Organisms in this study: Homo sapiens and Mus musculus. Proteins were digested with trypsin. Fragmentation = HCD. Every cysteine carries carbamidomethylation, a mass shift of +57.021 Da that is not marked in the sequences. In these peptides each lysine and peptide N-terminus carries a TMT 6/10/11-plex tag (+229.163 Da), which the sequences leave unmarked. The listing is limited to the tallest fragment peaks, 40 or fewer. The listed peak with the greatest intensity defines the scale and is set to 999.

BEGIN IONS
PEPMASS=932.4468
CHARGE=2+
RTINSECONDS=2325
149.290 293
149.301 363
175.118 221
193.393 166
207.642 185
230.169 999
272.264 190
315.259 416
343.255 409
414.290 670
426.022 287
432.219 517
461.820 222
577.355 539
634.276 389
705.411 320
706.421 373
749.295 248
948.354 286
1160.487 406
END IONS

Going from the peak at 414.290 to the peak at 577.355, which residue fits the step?
The observed gap, 163.065, agrees with the residue mass of tyrosine (Y), 163.063.

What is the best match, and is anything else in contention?
1) IAYQPPSEDSDQER - 99%

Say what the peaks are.
y1 = 175.118 | whole tag = 230.169 | a1 = 315.259 | b1 = 343.255 | b2 = 414.290 | y3 = 432.219 | b3 = 577.355 | y5 = 634.276 | b4 = 705.411 | y6 = 749.295 | y8-NH3 = 948.354

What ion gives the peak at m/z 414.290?
For m/z 414.290, the assignment is b2: the first 2 residues (IA), charge 1+.

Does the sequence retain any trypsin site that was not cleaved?
Missed sites: 0.

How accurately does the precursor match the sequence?
The calculated m/z comes out at 932.4497, for an error of -3.2 ppm.